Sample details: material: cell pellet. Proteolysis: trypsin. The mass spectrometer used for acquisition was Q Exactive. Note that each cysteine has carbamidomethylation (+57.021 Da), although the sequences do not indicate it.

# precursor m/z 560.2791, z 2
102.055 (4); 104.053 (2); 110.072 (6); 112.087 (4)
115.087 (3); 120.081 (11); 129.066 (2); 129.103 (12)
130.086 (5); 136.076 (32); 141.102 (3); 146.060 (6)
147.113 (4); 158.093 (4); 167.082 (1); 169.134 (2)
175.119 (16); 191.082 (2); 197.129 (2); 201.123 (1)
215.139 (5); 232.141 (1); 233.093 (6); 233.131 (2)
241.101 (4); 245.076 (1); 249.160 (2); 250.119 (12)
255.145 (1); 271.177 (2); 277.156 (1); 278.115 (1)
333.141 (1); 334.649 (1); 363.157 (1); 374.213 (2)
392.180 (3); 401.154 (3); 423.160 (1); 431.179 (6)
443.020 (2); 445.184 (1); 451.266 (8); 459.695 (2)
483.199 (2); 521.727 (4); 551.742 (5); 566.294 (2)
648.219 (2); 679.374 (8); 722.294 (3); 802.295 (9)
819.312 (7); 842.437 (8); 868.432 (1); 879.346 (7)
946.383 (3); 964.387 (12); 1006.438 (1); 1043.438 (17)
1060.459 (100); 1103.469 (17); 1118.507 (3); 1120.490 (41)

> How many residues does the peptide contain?
Its length is 8 residues.

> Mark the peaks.
112.09 = imm R-NH3; 136.08 = imm Y; 158.09 = y1-NH3; 175.12 = y1; 250.12 = a2; 271.18 = y2-NH3; 278.12 = b2; 392.18 = internal-YLD; 423.16 = b3-H2O; 451.27 = y3; 566.29 = y4; 679.37 = y5; 842.44 = y6

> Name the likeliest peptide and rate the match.
NYYLDYIR
Confidence: 0.99

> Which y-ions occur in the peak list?
y1, y3, y4, y5 and y6.